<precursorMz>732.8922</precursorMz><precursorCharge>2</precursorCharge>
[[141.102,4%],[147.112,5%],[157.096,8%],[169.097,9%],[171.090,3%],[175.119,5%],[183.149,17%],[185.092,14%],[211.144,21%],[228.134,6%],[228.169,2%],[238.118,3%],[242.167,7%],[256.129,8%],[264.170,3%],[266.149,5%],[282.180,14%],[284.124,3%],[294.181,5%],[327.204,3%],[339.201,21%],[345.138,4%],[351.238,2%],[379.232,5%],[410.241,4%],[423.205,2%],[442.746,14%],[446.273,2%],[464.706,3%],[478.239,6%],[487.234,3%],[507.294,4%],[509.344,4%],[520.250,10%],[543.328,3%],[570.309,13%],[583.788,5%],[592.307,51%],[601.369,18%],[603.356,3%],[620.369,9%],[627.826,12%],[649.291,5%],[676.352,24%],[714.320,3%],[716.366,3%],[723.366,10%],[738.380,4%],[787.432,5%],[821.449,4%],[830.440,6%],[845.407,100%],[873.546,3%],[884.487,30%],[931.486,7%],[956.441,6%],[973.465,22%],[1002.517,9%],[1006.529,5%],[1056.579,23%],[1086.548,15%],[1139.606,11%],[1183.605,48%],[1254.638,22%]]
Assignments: 141.102 internal PA-CO, 169.097 internal PA, 175.119 y1, 183.149 a2, 211.144 b2, 264.170 b3-H2O, 266.149 internal PAP, 282.180 b3, 339.201 internal PLQ, 351.238 a4, 379.232 b4, 410.241 internal APLQ, 423.205 y8(2+), 478.239 y9-H2O(2+), 487.234 y9(2+), 507.294 internal PAPLQ, 520.250 y5, 583.788 y11-NH3(2+), 592.307 y11(2+), 603.356 b6-NH3, 620.369 b6, 627.826 y12(2+), 649.291 y6, 676.352 y13(2+), 845.407 y8, 956.441 y9-NH3, 973.465 y9, 1086.548 y10, 1183.605 y11, 1254.638 y12
Possible peptides:
1. LPAPLQPVESSGNR [almost certain, 99%]
Molecular formula: C63H105N19O21
Error: -2.3 ppm
Bond coverage: 9 of 13
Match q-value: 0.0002

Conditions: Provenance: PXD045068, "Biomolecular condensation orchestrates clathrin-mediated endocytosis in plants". The biological source of the sample is Arabidopsis thaliana. Conditions of this sample: strain: PSB-D; material: cell suspension culture. Proteolysis: trypsin. Acquisition was done on Q Exactive.